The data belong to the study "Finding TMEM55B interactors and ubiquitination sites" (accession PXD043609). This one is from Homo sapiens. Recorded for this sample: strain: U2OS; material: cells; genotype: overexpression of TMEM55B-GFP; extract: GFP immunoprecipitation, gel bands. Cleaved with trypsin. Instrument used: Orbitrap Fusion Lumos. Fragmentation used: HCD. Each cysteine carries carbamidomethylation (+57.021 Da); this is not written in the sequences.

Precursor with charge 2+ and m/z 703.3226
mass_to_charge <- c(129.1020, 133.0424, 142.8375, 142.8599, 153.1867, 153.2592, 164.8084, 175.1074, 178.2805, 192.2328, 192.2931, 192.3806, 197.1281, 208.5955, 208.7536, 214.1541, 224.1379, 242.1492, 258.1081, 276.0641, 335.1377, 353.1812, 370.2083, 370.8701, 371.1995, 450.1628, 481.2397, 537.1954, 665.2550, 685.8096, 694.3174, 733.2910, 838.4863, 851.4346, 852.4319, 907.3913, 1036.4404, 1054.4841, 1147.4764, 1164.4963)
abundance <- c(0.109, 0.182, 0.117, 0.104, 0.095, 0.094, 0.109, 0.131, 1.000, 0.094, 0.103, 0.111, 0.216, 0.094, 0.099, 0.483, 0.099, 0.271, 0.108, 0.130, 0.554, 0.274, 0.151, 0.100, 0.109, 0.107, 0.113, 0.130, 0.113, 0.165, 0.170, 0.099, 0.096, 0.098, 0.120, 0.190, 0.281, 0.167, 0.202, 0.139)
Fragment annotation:
y2 175.1074
y3 335.1377
y4 450.1628
y5 537.1954
y6 665.2550
y7 907.3913
y8 1036.4404
y9 1164.4963
b2 242.1492
b3 370.2083
b5^2+ 371.1995
y9-NH3 1147.4764
b2-H2O 224.1379
b3-NH3 353.1812
b4-H2O 481.2397
b6-H2O 851.4346
b8-NH3 1054.4841
a2 214.1541
parent-H2O^2+ 694.3174
int(QE) 258.1081
int(DC) 276.0641
imm. C(cam) 133.0424
Best match: QLQEK(+114.04)QSDCGV (99%)
Modified residues: a diglycine remnant of ubiquitin on K5; Formula: C55H92N18O23S; Theoretical neutral mass: 1404.6303 Da; Bonds covered: 8 of 10; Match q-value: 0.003